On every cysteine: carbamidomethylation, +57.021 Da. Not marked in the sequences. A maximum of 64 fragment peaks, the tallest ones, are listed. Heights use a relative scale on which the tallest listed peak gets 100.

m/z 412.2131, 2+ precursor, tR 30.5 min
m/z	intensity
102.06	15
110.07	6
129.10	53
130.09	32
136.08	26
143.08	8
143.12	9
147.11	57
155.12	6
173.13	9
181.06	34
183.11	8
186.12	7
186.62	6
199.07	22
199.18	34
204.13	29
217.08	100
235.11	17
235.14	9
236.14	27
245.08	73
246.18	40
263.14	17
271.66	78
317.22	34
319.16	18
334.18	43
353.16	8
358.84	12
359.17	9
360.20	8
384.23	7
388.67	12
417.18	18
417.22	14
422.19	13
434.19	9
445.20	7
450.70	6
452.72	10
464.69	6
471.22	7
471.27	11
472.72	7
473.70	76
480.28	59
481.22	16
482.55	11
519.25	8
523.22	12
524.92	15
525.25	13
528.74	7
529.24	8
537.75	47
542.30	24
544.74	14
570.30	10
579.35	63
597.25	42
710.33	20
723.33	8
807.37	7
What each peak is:
- 102.06: immonium E
- 129.10: y1-H2O
- 130.09: y1-NH3
- 136.08: immonium Y
- 147.11: y1
- 217.08: a2
- 245.08: b2
- 246.18: y2
- 317.22: y3
- 334.18: internal VYA
- 480.28: y4
- 579.35: y5
Candidate: DEVYAVK
Probability correct: 99%
Chemical formula: C37H58N8O13
Calculated mass: 822.4123 Da
Bonds covered: 5 of 6
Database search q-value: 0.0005
From protein: Protein kinase C epsilon type (PRKCE, Q02156)
Location: 431-437
Species: Homo sapiens
Neutral mass: 822.412 Da
Order not shown by the fragments: D1-E2

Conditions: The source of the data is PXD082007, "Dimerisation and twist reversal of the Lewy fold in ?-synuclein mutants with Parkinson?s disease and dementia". The sample originates from Homo sapiens. Experimental condition: material: brain; extract: sarkosyl-insoluble fraction; method: label-free LC-MS/MS, Q Exactive Plus. Cleaved with trypsin. Fragmentation by HCD.